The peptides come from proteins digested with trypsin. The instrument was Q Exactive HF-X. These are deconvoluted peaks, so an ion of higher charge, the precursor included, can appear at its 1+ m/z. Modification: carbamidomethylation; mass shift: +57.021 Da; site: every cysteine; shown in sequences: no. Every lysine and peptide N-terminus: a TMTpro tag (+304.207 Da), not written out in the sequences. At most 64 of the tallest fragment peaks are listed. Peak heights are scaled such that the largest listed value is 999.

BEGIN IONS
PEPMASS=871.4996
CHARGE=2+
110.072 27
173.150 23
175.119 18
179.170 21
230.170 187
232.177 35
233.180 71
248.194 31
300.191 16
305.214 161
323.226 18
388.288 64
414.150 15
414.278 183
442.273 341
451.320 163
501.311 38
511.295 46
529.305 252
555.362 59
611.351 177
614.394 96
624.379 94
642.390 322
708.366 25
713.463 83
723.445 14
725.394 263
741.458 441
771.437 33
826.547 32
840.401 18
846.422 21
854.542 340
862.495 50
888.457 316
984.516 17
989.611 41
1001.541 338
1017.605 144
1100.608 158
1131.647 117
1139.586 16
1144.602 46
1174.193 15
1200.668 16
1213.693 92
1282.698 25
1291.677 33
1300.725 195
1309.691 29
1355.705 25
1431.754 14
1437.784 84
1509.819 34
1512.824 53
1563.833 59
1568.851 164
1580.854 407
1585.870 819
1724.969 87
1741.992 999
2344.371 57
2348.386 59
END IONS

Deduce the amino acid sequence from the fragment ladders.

The precursor m/z of 871.4996 at charge 2+ translates to a neutral mass of 1740.985 Da.

y ions: C-terminus first, starting mass water plus a proton (19.018):
y1 451.320: +432.302 = K(+304.21)
y2 611.351: +160.031 = C(+57.02)
y3 725.394: +114.043 = N
y4 888.457: +163.063 = Y
y5 1001.541: +113.084 = L/I
y6 1100.608: +99.067 = V
y7 1213.693: +113.085 = L/I
y8 1300.725: +87.032 = S
Mass difference, last y ion to MH+: 441.27 = H with the terminal +304.21

The b-ion series, read from the N-terminus, with a start of 1.007 (one proton):
b1 442.273: +441.266 = H with the terminal +304.21
b2 529.305: +87.032 = S
b3 642.390: +113.085 = L/I
b4 741.458: +99.068 = V
b5 854.542: +113.084 = L/I
b6 1017.605: +163.063 = Y
b7 1131.647: +114.042 = N
b8 1291.677: +160.030 = C(+57.02)
Delta (MH+ - H2O - last b): 432.30 = K(+304.21)

Sequence matched: HSLVLYNCK (theoretical mass 1740.984 Da). The ladders do not distinguish L from I.

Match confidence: 99%
Explained peaks: Imm-H (110.072); internal-SLV (300.191); intact tag (305.214); a1 (414.278); b1 (442.273); y1 (451.320); a2 (501.311); b2-H2O (511.295); b2 (529.305); y2 (611.351); a3 (614.394); b3-H2O (624.379); b3 (642.390); y3-NH3 (708.366); a4 (713.463); b4-H2O (723.445); y3 (725.394); b4 (741.458); a5 (826.547); b5 (854.542); prec-H2O^2+ (862.495); y4 (888.457); y5-NH3 (984.516); a6 (989.611); y5 (1001.541); b6 (1017.605); y6 (1100.608); b7 (1131.647); y7 (1213.693); b8 (1291.677); y8 (1300.725); prec (1741.992)